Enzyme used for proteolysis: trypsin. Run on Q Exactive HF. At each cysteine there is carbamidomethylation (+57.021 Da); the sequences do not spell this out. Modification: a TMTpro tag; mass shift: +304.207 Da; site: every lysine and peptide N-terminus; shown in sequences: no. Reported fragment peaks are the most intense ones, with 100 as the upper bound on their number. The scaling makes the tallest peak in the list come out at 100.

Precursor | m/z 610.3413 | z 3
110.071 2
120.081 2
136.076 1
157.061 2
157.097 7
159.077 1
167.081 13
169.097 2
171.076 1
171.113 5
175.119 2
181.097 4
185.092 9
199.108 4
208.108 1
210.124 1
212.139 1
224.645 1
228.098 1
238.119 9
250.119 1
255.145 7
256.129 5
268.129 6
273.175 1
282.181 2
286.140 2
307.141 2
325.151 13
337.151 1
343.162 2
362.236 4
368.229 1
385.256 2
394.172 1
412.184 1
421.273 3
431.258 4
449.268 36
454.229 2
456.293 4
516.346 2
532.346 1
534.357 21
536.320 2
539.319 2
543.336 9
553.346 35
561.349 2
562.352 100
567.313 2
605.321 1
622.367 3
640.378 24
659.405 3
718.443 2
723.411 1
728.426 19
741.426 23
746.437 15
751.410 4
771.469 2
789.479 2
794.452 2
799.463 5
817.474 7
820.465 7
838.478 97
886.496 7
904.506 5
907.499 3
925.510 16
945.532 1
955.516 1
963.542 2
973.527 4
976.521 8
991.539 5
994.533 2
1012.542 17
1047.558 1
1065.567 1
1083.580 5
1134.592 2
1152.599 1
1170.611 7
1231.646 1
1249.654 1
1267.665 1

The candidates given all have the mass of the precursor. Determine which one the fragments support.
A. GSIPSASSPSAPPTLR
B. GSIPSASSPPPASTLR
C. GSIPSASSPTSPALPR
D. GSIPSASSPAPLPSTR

Answer: C (GSIPSASSPTSPALPR). b and y ions matched in the spectrum: 16 for A, 16 for B, 20 for C and 16 for D.

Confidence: 99%
Labelled peaks: 157.097 -> int(PS-CO), 159.077 -> int(SA), 167.081 -> int(PS-H2O), 169.097 -> int(PA), 171.113 -> int(PT-CO), 175.119 -> y1, 181.097 -> int(PT-H2O), 185.092 -> int(PS), 199.108 -> int(PT), 238.119 -> int(PSA-H2O), 255.145 -> y2-NH3, 256.129 -> int(PSA), 268.129 -> int(SPT-H2O), 282.181 -> int(PAL), 286.140 -> int(SPT), 343.162 -> int(PSAS), 362.236 -> b1, 368.229 -> y3-NH3, 385.256 -> y3, 421.273 -> a2, 431.258 -> b2-H2O, 449.268 -> b2, 454.229 -> int(PTSPA), 456.293 -> y4, 534.357 -> a3, 536.320 -> y5-NH3, 553.346 -> y5, 562.352 -> b3, 567.313 -> int(PTSPAL), 622.367 -> y6-H2O, 640.378 -> y6, 659.405 -> b4, 718.443 -> a5, 723.411 -> y7-H2O, 728.426 -> b5-H2O, 741.426 -> y7, 746.437 -> b5, 789.479 -> a6, 799.463 -> b6-H2O, 817.474 -> b6, 820.465 -> y8-H2O, 838.478 -> y8, 886.496 -> b7-H2O, 904.506 -> b7, 907.499 -> y9-H2O, 925.510 -> y9, 963.542 -> a8, 973.527 -> b8-H2O, 991.539 -> b8, 994.533 -> y10-H2O, 1012.542 -> y10, 1065.567 -> y11-H2O, 1083.580 -> y11, 1152.599 -> y12-H2O, 1170.611 -> y12, 1249.654 -> y13-H2O, 1267.665 -> y13